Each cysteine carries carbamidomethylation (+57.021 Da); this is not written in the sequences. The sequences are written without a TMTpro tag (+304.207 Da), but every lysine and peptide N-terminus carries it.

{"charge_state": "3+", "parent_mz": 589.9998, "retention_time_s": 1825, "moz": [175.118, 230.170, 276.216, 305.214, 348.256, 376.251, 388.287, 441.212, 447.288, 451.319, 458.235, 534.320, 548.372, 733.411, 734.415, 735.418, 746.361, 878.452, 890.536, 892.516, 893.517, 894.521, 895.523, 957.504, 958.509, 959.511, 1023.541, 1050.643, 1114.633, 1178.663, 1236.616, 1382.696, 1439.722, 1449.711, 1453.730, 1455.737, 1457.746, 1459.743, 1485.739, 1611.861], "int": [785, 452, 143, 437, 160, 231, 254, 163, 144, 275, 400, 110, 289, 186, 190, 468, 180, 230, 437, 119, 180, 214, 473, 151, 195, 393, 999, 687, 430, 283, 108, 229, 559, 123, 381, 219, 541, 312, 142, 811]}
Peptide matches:
#1 AASQTDKPADR (high, 99%)
Modifications: only the fixed ones
Calculated monoisotopic mass: 1766.9772 Da
Share of listed intensity explained: 24%
Bonds covered: 6 of 10
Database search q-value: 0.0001
Source protein: Ena/VASP-like protein (Evl, P70429)
Position in protein: 279-289
Taxon: Mus musculus
Neutral mass: 1766.978 Da
Peak labels: 175.12 [y1]; 305.21 [cleaved tag]; 348.26 [a1]; 376.25 [b1]; 441.21 [y4-NH3]; 447.29 [b2]; 458.24 [y4]; 534.32 [b3]; 878.45 [b6]; 890.54 [y5]

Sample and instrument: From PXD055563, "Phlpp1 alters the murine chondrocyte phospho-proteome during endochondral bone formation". Sample source (organism): Mus musculus. Experimental condition: material: chondrocytes; extract: total protein (unenriched); fraction: 12. The peptides come from proteins digested with trypsin. Source instrument: Orbitrap Fusion Lumos.